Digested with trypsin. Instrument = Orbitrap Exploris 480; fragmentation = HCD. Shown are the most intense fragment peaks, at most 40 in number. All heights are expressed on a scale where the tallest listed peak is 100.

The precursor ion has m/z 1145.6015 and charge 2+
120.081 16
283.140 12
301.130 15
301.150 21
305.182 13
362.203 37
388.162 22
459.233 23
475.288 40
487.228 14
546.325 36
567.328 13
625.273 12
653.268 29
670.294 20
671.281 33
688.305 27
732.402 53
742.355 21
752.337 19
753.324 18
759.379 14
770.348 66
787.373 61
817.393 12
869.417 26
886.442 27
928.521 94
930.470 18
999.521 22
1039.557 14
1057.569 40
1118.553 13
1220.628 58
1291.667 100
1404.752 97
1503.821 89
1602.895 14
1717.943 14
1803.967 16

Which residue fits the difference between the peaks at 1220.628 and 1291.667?
Here the gap is 71.039, a match for alanine (A) with its residue mass of 71.037.

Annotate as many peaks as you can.
y3 +TGK 305.182 | y4 +G 362.203 | y5 +I 475.288 | y6 +A 546.325 | y7 +W 732.402 | y9 +PV 928.521 | y10 +E 1057.569 | y11 +Y 1220.628 | y12 +A 1291.667 | y13 +I 1404.752 | y14 +V 1503.821 | y15 +V 1602.895 | y17 +SN 1803.967 | b3 +VSN 301.150 | b4 +W 487.228 | b6 +SN 688.305 | b7 +V 787.373 | b8 +V 886.442 | b9 +I 999.521 | y10-H2O 1039.557 | b3-H2O 283.140 | b6-H2O 670.294 | b6-NH3 671.281 | b7-NH3 770.348 | b8-NH3 869.417 | a4 459.233 | a7 759.379 | NW internal 301.130 | SNW internal 388.162 | PVWAI internal 567.328

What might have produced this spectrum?
VSNWSNVVIAYEPVWAIGTGK
How sure: 99%

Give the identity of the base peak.
The identity of the m/z 1291.667 peak is y12: the last 12 residues (AYEPVWAIGTGK), charge 1+.

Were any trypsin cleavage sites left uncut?
Zero.

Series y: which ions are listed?
y3, y4, y5, y6, y7, y9, y10, y11, y12, y13, y14, y15 and y17.